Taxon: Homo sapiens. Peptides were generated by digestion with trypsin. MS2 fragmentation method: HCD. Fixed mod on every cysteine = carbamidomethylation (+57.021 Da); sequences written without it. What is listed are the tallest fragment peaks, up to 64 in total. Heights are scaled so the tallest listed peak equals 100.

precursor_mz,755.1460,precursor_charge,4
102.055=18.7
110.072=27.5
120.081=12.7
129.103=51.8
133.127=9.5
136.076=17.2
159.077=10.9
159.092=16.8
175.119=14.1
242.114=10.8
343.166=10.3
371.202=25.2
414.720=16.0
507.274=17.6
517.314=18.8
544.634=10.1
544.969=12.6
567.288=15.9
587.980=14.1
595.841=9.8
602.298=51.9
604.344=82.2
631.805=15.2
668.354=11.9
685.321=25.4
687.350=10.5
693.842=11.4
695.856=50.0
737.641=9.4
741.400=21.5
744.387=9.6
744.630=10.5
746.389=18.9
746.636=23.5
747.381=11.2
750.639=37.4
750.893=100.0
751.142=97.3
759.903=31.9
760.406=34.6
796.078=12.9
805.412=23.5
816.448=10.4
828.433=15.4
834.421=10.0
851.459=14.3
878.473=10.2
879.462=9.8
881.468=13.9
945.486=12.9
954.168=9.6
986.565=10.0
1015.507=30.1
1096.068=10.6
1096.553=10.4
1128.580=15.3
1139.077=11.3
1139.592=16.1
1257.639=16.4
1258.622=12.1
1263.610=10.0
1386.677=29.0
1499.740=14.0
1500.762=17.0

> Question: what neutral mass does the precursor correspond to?
By the relation M = (m/z − 1.00728) × 4, M is 3016.555 Da.

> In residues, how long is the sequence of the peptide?
26 residues long.

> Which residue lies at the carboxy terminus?
Arginine, written R.

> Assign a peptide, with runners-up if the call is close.
  ASTLLRDEELEEIKKETGFSHSQITR (firm, 99%)

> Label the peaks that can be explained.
{"102.055": "immonium E", "110.072": "immonium H", "120.081": "immonium F", "159.077": "b2", "175.119": "y1", "242.114": "b3-H2O", "371.202": "y6++", "414.720": "y7++", "517.314": "y4", "544.634": "y14+++", "544.969": "y14+++ 13C", "567.288": "y10++", "604.344": "y5", "631.805": "y11++", "668.354": "y17+++", "685.321": "b12-NH3++", "687.350": "y12-NH3++", "693.842": "b12++", "695.856": "y12++", "741.400": "y6", "750.639": "p-H2O++++", "750.893": "p-NH3++++", "751.142": "p-NH3++++ 13C", "759.903": "y13++", "760.406": "y13++ 13C", "805.412": "b21+++", "816.448": "y14++", "828.433": "y7", "834.421": "b22+++", "878.473": "b15++", "945.486": "y16++", "1015.507": "b9", "1128.580": "b10", "1139.077": "b20++", "1257.639": "b11", "1386.677": "b12", "1499.740": "b13"}